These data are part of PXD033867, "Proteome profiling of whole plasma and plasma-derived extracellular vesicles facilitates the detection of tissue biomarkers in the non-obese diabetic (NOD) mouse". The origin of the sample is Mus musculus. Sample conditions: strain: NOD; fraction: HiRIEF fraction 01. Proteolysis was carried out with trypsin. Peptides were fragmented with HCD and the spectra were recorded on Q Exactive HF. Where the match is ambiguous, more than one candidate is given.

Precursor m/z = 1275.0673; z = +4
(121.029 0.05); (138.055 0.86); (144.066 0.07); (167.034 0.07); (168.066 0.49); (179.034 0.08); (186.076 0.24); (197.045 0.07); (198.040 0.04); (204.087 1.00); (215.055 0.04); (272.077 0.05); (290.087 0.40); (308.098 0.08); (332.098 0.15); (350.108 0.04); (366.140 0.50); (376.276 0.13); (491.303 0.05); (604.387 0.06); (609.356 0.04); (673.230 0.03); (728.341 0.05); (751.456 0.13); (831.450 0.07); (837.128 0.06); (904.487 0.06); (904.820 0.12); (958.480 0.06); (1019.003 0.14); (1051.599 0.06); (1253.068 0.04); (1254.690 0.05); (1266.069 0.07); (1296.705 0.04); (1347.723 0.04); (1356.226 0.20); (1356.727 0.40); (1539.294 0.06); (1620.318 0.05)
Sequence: (tmt)-ELHHLQEQNVSNVFLDK(tmt) plus an N-glycan near 2587 Da; its composition is open, taking the precursor as the M+2 isotope peak
Probability correct: 0.90
Neutral mass: 5096.240 Da
Annotated peaks:
| m/z | ion |
|---|---|
| 376.276 | y1 |
| 491.303 | y2 |
| 604.387 | y3 |
| 751.456 | y4 |
| 1051.599 | y7 |
| 609.356 | b3 |
| 138.055 | ox HexNAc fragment |
| 144.066 | ox HexNAc fragment |
| 168.066 | ox HexNAc-2H2O |
| 186.076 | ox HexNAc-H2O |
| 204.087 | ox HexNAc |
| 366.140 | ox HexHexNAc |
| 904.487 | Y1^3 |
| 1254.690 | Y0^2 |
| 1356.226 | Y1^2 |
| 904.820 | Y1^3 M+1 |
| 1356.727 | Y1^2 M+1 |